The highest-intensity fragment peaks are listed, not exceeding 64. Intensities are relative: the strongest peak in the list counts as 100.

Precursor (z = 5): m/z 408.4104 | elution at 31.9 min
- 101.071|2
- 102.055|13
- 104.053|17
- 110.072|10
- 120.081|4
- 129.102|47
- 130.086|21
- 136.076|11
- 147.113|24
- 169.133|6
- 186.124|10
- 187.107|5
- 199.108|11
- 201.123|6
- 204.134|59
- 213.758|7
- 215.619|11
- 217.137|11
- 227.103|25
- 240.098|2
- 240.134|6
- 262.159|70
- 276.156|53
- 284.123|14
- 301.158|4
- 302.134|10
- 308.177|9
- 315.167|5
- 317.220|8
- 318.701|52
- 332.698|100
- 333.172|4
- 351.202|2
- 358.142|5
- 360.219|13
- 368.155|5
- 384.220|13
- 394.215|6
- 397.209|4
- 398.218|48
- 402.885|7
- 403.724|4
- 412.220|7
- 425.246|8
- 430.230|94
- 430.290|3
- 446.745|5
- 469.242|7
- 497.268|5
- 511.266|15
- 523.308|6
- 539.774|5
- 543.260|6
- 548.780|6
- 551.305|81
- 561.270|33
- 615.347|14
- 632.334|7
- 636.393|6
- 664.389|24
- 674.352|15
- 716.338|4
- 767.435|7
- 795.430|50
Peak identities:
m/z 102.055: imm. E
m/z 104.053: imm. M
m/z 129.102: y1-H2O+
m/z 130.086: y1-NH3+
m/z 147.113: y1+
m/z 240.134: b2-H2O+
m/z 308.177: y5++
m/z 403.724: b7++
m/z 469.242: b8++
m/z 615.347: y5+
Peptide: KEPKPEPMEEDLPENKK
Chance of being right: 0.90
Formula: C88H144N22O31S; Calculated monoisotopic mass: 2037.0089 Da; Mass error: +3.3 ppm; Intensity explained: 14%; Bond coverage: 4 of 16; Protein: Stress-induced-phosphoprotein 1 (Stip1, Q60864); Position in protein: 207-223; Species: Mus musculus; Residues the ladder does not order: K1-P7, E9-L12, P13-K16

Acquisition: The sample was taken from Mus musculus. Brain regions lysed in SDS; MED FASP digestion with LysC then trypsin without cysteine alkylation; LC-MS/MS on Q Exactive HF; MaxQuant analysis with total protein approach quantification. Experimental condition: strain: C57BL/10J; extract: SDS lysate, MED FASP LysC and trypsin digest. Proteins were digested with trypsin. Mass spectrometer: Q Exactive HF. Fragmentation method: HCD.